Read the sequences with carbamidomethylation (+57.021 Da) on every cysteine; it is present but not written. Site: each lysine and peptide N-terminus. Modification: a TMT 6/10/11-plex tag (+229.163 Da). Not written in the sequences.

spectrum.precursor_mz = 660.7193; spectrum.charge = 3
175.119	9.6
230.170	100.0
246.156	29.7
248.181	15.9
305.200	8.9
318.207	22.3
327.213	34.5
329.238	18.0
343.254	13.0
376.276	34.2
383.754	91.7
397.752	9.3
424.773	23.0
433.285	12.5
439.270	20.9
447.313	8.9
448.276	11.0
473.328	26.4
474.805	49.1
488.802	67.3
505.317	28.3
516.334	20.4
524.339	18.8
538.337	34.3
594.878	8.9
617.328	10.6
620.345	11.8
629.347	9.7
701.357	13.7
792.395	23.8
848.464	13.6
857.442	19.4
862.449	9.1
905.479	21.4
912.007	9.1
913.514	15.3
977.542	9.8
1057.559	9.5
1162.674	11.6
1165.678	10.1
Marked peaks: y1 +K = 376.276 | y2 +E = 505.317 | y3 +D = 620.345 | y5 +GD = 792.395 | y6 +L = 905.479 | b3++ +KFN = 424.773 | b4++ +Q = 488.802 | b5++ +V = 538.337 | b6++ +L = 594.878 | cleaved tag = 230.170
ID: KFNQVLGDDEK
Probability: 0.99
Runners-up: none close
Calculated mass: 1979.1296 Da | Precursor error: +3.3 ppm | Cleavages seen: 7 of 10 | Protein: Sister chromatid cohesion protein PDS5 homolog A (PDS5A, Q29RF7) | Residues: 558-568 | Organism: Homo sapiens | Observed mass: 1979.136 Da | Residues whose order the peaks leave open: K1-N3, G7-D8

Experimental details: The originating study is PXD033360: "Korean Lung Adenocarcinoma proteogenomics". The sample was prepared from Homo sapiens. Protein cleavage by trypsin. Instrument used: Q Exactive. Fragmentation used: HCD.